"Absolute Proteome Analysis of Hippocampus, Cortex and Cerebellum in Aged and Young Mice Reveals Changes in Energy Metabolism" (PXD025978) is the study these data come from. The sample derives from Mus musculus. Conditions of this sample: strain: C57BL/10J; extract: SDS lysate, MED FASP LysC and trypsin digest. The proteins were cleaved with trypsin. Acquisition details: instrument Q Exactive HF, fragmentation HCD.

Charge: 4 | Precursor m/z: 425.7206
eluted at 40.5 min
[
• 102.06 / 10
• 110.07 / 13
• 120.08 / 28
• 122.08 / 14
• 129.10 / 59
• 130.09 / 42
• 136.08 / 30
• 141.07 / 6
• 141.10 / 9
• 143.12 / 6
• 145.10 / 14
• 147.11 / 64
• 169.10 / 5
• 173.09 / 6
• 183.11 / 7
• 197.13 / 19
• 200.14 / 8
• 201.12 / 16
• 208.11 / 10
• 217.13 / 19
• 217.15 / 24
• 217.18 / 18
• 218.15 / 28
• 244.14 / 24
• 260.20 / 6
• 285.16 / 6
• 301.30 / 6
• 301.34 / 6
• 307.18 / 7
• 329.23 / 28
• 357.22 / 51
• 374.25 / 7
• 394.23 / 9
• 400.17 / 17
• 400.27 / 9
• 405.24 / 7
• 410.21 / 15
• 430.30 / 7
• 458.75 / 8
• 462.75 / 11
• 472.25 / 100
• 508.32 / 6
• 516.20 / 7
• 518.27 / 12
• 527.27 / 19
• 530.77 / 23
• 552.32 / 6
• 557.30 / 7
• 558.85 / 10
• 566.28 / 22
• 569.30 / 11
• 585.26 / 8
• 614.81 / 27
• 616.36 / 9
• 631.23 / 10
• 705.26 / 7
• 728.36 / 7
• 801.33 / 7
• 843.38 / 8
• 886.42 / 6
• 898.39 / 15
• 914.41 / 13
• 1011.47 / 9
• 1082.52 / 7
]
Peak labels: {"y1 +K": 147.11, "y2 +A": 218.15, "y4 +VL": 430.30, "y9^2": 530.77, "y10^2 +A": 566.28, "y11^2 +P": 614.81, "y11^3": 410.21, "b2 +RS": 244.14, "b3 +L": 357.22, "b4 +D": 472.25, "b5 +P": 569.30, "b5^2": 285.16, "y1-H2O": 129.10, "y1-NH3": 130.09, "y2-H2O": 200.14, "y2-NH3": 201.12, "a3": 329.23, "internal PA-CO": 141.10, "internal PA": 169.10, "immonium E": 102.06}
Possible peptides: {"RSLDPADERDDVLAK": "99%"}
Modifications: none
Monoisotopic mass: 1698.8537 Da
Share of listed intensity explained: 54%
Backbone bonds with an ion: 8 of 14
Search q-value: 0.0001
Observed mass: 1698.853 Da
Order not fixed by the main ion series: R1-S2, D7-D11, V12-L13